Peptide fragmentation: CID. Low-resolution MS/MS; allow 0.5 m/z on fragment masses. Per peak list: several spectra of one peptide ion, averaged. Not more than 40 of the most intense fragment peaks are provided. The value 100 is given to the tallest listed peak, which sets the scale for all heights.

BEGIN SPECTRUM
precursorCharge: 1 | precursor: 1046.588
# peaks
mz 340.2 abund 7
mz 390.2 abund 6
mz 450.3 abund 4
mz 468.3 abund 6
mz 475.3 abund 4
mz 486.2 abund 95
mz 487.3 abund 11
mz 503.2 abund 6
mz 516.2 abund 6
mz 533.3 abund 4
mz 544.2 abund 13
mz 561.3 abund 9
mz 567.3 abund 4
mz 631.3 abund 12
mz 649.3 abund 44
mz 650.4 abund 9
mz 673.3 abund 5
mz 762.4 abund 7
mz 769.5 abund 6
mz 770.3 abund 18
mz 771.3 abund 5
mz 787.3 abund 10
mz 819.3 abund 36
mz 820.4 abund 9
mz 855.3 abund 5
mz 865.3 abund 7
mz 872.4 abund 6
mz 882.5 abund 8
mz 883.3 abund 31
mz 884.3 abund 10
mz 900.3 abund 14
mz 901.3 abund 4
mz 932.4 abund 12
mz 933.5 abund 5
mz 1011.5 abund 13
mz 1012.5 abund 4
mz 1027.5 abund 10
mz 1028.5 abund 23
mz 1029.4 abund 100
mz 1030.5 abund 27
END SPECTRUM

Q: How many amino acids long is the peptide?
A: A total of 9 residues.

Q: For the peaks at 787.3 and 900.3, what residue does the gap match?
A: The gap is 113.0, which matches leucine or isoleucine (L/I), residue mass 113.1.

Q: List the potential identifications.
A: NIGIYPEIK [0.99]

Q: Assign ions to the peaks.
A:
486.2	y4
649.3	y5
762.4	y6
819.3	y7
932.4	y8
561.3	b5
787.3	b7
900.3	b8
631.3	y5-H2O
882.5	b8-H2O
883.3	b8-NH3
1028.5	parent-H2O
1029.4	parent-NH3
487.3	y4 isotope
650.4	y5 isotope
820.4	y7 isotope
884.3	b8-NH3 isotope
901.3	b8 isotope
933.5	y8 isotope

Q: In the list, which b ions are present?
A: b5, b7 and b8.

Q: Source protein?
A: Glycerophosphodiester phosphodiesterase, periplasmic (glpQ, P09394), residues 165 to 173.